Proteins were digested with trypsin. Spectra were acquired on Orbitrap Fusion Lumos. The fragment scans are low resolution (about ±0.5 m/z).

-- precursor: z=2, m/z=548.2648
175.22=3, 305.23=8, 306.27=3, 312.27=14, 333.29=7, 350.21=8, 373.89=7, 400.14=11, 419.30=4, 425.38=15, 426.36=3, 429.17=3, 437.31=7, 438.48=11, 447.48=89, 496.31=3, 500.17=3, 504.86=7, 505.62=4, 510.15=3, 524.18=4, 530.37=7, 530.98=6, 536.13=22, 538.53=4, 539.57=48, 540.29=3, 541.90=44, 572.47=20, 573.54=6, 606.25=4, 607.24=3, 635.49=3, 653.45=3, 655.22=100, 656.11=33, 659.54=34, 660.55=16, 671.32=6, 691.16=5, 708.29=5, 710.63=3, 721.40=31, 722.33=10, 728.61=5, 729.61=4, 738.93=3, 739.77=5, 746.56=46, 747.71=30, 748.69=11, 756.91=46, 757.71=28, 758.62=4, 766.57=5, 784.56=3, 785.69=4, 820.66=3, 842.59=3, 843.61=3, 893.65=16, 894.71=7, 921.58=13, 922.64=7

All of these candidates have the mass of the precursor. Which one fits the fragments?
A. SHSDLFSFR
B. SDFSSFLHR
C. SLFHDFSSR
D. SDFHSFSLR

Answer: B (SDFSSFLHR).

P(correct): 99%
Fragment ions: 312.27: y2 | 350.21: b3 | 419.30: b4-H2O | 425.38: y3 | 426.36: y3 isotope | 437.31: b4 | 438.48: y7-H2O(2+) | 447.48: y7(2+) | 504.86: y8(2+) | 539.57: precursor-H2O(2+) | 572.47: y4 | 573.54: y4 isotope | 653.45: b6-H2O | 659.54: y5 | 660.55: y5 isotope | 671.32: b6 | 728.61: y6-H2O | 746.56: y6 | 766.57: b7-H2O | 784.56: b7 | 893.65: y7 | 894.71: y7 isotope | 921.58: b8 | 922.64: b8 isotope